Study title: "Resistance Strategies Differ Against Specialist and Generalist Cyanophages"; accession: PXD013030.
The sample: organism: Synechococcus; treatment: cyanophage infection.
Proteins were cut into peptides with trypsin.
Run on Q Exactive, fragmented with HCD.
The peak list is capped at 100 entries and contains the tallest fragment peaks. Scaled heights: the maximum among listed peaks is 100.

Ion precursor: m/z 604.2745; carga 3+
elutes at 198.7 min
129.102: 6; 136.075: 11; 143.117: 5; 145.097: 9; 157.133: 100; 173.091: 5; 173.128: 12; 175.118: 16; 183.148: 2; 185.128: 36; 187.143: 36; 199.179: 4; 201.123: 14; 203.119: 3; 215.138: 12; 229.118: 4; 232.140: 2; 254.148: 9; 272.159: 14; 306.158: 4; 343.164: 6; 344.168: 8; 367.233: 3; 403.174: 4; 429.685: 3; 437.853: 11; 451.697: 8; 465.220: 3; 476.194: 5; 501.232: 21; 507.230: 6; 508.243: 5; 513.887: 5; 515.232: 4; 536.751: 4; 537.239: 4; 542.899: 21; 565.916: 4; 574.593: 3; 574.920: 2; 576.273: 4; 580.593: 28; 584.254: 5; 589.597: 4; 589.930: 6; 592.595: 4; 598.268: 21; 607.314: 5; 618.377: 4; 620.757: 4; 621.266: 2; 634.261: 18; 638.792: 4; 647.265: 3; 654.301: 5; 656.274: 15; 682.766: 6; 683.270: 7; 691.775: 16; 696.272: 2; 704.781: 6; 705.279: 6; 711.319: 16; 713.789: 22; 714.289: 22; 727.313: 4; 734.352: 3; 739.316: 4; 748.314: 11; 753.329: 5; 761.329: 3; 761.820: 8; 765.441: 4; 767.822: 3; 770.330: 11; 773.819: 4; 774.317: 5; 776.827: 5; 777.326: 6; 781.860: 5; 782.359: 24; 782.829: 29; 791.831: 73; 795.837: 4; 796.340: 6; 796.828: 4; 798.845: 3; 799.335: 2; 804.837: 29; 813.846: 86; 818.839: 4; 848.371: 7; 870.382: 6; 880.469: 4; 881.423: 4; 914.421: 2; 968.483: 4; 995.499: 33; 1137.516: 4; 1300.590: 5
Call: no reliable match
Neutral mass: 1809.802 Da